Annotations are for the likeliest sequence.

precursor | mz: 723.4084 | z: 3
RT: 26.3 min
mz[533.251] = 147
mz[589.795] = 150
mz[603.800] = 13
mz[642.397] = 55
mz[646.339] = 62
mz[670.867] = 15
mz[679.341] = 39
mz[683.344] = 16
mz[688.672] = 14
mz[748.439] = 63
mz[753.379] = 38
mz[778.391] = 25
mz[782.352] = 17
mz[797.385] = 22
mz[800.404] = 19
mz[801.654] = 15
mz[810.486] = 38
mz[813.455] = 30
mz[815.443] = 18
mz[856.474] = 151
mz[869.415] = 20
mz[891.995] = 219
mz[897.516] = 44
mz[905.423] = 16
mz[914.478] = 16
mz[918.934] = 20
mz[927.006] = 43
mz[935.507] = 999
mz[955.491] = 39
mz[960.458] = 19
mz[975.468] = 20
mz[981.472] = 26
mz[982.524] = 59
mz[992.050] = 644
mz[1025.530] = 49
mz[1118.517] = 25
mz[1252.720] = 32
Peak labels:
y6	642.40
b13-H2O++	670.87
y14++	748.44
y8	810.49
y16++	856.47
y17++	892.00
y9	897.52
y18-NH3++	927.01
y18++	935.51
y19++	992.05
y12	1252.72
Best match: GKISASESRLIESPAPGIISR - 0.90
Monoisotopic mass: 2167.1961 Da; Precursor error: +3.4 ppm; Explained intensity: 71%; Cleavages seen: 9 of 20; Organism: Arabidopsis thaliana; Neutral mass: 2167.203 Da; Order not fixed by the main ion series: G1-K2, S6-E7, S8-R9, L10-E12, P14-A15, P16-R21

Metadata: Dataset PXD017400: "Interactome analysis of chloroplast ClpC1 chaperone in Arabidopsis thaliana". Derived from Arabidopsis thaliana. Experimental condition: material: rosette leaf, StrepTactin affinity eluate. enzyme=trypsin. The mass spectrometer used for acquisition was Q Exactive.